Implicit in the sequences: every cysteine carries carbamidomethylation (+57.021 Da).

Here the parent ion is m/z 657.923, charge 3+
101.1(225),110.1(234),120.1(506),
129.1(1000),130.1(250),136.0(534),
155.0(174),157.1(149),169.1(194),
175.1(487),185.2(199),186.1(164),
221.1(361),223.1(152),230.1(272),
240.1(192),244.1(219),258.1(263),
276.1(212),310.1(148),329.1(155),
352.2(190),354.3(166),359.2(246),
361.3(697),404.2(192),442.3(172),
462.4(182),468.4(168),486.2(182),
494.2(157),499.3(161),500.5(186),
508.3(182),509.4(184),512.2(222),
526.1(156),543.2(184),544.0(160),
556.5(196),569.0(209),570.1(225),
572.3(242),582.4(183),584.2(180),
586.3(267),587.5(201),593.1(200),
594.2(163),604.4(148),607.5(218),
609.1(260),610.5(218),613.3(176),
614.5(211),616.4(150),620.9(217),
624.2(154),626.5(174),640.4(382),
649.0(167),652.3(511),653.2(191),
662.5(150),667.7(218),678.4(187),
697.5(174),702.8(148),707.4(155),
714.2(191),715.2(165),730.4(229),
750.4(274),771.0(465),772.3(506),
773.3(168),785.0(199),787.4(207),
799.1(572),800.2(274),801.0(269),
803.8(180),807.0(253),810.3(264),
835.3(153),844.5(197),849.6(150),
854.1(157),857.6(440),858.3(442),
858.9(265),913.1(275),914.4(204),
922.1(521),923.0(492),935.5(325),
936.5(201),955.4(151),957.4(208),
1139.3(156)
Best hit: CDQPCATGFYGEGCGHR (confident)
Chemical formula: C79H114N26O28S3; Share of listed intensity explained: 22%; Backbone bonds with an ion: 8 of 16; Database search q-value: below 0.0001; From protein: Scavenger receptor class F member 2 (Scarf2, P59222); Location: 306-322; Species: Mus musculus; Observed mass: 1970.747 Da; Stretches of unproven order: C1-D2, P4-A6, G8-F9, G11-E12, G13-H16
Assignments: immonium Y 136.0, prec-H2O+++ 652.3, immonium F 120.1, y7+ 772.3, y1+ 175.1, y8+ 935.5, y5+ 586.3, b2-H2O+ 258.1, immonium H 110.1, y11++ 620.9, b2+ 276.1, y8+ isotope 936.5, y14++ 785.0, b3+ 404.2, y3-NH3+ 352.2, y7+ isotope 773.3, y8++ 468.4, y10+ 1139.3

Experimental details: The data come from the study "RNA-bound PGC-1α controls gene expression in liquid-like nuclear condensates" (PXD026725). The analysed material came from Mus musculus. Proteolysis: trypsin. The fragment scans are low resolution (about ±0.5 m/z).